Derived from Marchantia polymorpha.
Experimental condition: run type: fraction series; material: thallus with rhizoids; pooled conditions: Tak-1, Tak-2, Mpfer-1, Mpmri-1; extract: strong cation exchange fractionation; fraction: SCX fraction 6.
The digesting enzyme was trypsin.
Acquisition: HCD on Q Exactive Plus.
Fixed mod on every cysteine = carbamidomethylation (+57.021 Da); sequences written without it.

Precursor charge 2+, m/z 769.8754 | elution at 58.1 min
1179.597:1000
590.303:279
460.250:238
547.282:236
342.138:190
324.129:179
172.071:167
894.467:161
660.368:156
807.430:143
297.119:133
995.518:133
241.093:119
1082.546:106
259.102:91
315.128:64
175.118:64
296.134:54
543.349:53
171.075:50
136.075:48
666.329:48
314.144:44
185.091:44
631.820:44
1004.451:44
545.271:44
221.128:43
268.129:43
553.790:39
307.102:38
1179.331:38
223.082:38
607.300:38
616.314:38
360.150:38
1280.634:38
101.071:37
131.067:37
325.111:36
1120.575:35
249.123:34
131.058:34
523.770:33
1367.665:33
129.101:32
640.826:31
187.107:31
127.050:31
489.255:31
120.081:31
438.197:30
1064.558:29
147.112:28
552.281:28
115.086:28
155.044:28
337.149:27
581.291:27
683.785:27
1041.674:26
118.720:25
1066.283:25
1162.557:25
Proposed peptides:
  GNSTPSTSFLSPSTR: 99%
Formula: C64H103N19O25; Calculated monoisotopic mass: 1537.7372 Da; Mass error: -0.7 ppm; Share of listed intensity explained: 67%; Measured neutral mass: 1537.736 Da; Order not shown by the fragments: G1-N2, P12-T14
Fragment matches: imm. F 120.081; b2-NH3 155.044; b2 172.071; y1 175.118; int(PS) 185.091; b3-H2O 241.093; b3 259.102; b4-H2O 342.138; b4 360.150; y4 460.250; y9-H2O++ 489.255; y5 547.282; y11-H2O++ 581.291; y11++ 590.303; y12-H2O++ 631.820; y12++ 640.826; y6 660.368; y7 807.430; y8 894.467; y9 995.518; y10 1082.546; y11 1179.597; y12 1280.634; y13 1367.665